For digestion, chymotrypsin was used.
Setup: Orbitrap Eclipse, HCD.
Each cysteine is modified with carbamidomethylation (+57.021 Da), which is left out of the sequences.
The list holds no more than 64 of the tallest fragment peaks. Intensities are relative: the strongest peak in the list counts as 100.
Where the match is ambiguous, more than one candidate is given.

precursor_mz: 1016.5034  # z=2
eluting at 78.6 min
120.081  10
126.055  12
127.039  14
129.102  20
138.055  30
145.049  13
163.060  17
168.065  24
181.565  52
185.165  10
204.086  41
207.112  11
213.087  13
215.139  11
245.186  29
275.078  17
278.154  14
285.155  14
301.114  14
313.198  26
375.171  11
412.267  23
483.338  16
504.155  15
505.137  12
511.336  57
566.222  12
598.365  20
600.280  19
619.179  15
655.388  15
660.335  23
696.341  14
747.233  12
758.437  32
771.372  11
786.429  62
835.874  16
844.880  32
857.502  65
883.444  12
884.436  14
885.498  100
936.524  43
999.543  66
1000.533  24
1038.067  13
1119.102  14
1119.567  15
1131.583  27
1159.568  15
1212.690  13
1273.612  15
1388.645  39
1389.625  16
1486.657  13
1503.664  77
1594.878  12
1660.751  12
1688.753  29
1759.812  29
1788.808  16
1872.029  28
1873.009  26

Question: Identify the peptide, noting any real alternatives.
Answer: VGRVVSGMVNCNDDQGVLL, probability 0.99

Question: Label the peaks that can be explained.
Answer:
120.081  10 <none>
126.055  12 <none>
127.039  14 <none>
129.102  20 <a2>
138.055  30 <none>
145.049  13 <none>
163.060  17 <none>
168.065  24 <none>
181.565  52 <none>
185.165  10 <none>
204.086  41 <none>
207.112  11 <none>
213.087  13 <none>
215.139  11 <none>
245.186  29 <y2>
275.078  17 <internal NC>
278.154  14 <none>
285.155  14 <internal QGV>
301.114  14 <internal DQG>
313.198  26 <b3>
375.171  11 <internal VSGM>
412.267  23 <b4>
483.338  16 <a5>
504.155  15 <none>
505.137  12 <internal CNDD>
511.336  57 <b5>
566.222  12 <none>
598.365  20 <b6>
600.280  19 <none>
619.179  15 <none>
655.388  15 <b7>
660.335  23 <none>
696.341  14 <none>
747.233  12 <none>
758.437  32 <a8>
771.372  11 <none>
786.429  62 <b8>
835.874  16 <b16-H2O^2+>
844.880  32 <b16^2+>
857.502  65 <a9>
883.444  12 <none>
884.436  14 <none>
885.498  100 <b9>
936.524  43 <none>
999.543  66 <b10>
1000.533  24 <none>
1038.067  13 <none>
1119.102  14 <none>
1119.567  15 <none>
1131.583  27 <a11>
1159.568  15 <b11>
1212.690  13 <none>
1273.612  15 <b12>
1388.645  39 <b13>
1389.625  16 <none>
1486.657  13 <b14-NH3>
1503.664  77 <b14>
1594.878  12 <none>
1660.751  12 <a16>
1688.753  29 <b16>
1759.812  29 <none>
1788.808  16 <none>
1872.029  28 <none>
1873.009  26 <none>

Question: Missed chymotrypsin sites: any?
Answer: Yes; the enzyme missed 1, after L18.